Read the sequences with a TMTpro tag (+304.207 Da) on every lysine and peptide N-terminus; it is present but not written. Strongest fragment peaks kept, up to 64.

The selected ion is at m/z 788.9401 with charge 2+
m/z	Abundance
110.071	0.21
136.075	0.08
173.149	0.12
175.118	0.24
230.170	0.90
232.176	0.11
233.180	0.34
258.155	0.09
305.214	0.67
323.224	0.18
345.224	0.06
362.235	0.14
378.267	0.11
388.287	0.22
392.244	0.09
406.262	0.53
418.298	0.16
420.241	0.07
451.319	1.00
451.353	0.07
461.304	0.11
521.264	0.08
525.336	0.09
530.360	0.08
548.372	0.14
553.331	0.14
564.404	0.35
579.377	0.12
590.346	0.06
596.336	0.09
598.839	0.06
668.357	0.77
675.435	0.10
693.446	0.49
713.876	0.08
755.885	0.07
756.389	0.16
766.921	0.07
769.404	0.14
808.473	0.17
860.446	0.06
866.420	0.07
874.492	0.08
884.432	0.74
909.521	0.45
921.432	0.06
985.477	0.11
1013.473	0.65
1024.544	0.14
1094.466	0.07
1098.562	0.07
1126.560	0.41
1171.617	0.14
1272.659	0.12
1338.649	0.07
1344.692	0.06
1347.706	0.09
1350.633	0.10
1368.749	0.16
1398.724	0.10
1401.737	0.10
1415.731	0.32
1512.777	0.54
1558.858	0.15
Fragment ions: 451.32 y1 +K | 564.40 y2 +L | 693.45 y3 +E | 808.47 y4 +D | 909.52 y5 +T | 1024.54 y6 +D | 1171.62 y7 +F | 406.26 b1 +T | 553.33 b2 +F | 668.36 b3 +D | 769.40 b4 +T | 884.43 b5 +D | 1013.47 b6 +E | 1126.56 b7 +L | 675.44 y3-H2O | 866.42 b5-H2O | 378.27 a1 | 525.34 a2 | 985.48 a6 | 1098.56 a7 | 305.21 whole tag
First choice: TFDTDELK
Conf.: 0.99
PTMs: only the fixed ones | Theoretical neutral mass: 1575.8641 Da | Error: +1.0 ppm | Intensity explained: 54% | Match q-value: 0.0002 | Protein: CAAX box 1 homolog A (Human) (Rtl8b, Q9D1F0) | Taxon: Mus musculus | Order not shown by the fragments: none

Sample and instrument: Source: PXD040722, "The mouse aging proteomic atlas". Origin (species): Mus musculus. Sample details: strain: C57BL/6J; genotype: wild type; mixed in run: ages 6, 15, 24 and 30 months. Protein cleavage by trypsin. MS instrument: Orbitrap Fusion Lumos.